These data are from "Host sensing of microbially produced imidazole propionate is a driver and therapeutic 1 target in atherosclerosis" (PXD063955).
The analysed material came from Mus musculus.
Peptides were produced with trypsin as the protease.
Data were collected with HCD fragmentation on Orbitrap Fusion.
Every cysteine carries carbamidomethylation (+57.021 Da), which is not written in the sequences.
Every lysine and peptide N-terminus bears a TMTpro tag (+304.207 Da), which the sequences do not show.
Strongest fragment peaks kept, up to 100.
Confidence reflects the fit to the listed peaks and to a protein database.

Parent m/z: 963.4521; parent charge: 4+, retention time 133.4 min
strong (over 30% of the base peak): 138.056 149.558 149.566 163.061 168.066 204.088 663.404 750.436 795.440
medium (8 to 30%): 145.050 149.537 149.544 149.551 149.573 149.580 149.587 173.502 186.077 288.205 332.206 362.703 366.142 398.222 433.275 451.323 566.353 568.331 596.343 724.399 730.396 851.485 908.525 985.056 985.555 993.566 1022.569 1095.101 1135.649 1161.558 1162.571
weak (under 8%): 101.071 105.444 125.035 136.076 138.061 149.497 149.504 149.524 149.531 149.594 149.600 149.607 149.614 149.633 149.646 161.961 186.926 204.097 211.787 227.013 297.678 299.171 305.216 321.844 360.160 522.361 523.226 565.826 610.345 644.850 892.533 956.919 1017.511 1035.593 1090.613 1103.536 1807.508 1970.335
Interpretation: GAYQALNLTSPDK carrying about 1865 Da of N-glycan of unsettled composition (prob. 0.90)
Measured neutral mass: 3849.779 Da
Identified fragments: Q immonium 101.071, Y immonium 136.076, ox HexNAc fragment 138.056, ox HexNAc-2H2O 168.066, ox HexNAc-H2O 186.077, ox HexNAc 204.088, internal ALN 299.171, whole tag 305.216, y3++ 332.206, ox HexHexNAc 366.142, b2 433.275, y1 451.323, y2 566.353, b3 596.343, y3 663.404, b4 724.399, y4 750.436, b5 795.440, y5 851.485, b6 908.525, Y0++ 993.566, b7 1022.569, Y1++ 1095.101, b8 1135.649